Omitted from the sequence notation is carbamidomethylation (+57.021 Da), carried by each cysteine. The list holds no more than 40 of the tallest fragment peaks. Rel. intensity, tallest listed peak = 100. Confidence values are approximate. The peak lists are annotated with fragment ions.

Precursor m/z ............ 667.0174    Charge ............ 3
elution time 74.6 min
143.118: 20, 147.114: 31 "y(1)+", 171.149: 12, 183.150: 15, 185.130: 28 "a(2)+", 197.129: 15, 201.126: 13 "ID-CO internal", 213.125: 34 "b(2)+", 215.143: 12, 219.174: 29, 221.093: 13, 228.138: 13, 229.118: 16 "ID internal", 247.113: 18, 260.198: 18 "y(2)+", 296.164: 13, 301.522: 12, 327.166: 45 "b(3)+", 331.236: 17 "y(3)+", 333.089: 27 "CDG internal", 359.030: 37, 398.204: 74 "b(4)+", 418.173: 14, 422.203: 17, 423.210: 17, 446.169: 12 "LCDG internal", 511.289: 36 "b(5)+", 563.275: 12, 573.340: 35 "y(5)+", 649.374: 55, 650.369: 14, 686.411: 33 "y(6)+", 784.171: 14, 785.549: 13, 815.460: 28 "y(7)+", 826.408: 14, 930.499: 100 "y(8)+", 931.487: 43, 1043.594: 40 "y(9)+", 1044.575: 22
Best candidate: [Formyl]-ALNALCDGLIDELNQALK
Confidence in the match: fairly high, 90%
Next best: none
Mods: formylation on the N-terminus
Chemical formula: C85H143N23O30S
Theoretical neutral mass: 1998.0092 Da
Precursor mass error: +10.6 ppm
Share of listed intensity explained: 57%
Bond coverage: 12 of 17
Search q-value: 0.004
From protein: Enoyl-CoA hydratase, mitochondrial (ECHS1, P30084)
Protein's organism: Homo sapiens
Order not shown by the fragments: A1-L2, C6-L9, N14-Q15

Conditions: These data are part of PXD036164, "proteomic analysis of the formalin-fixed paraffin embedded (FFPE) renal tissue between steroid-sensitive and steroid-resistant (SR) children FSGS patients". Sample source (organism): Homo sapiens. Experimental condition: material: kidney biopsy, formalin-fixed paraffin-embedded; clinical group: focal segmental glomerulosclerosis (children). Enzyme: trypsin. Fragmentation was carried out by HCD, with Q Exactive HF as the instrument.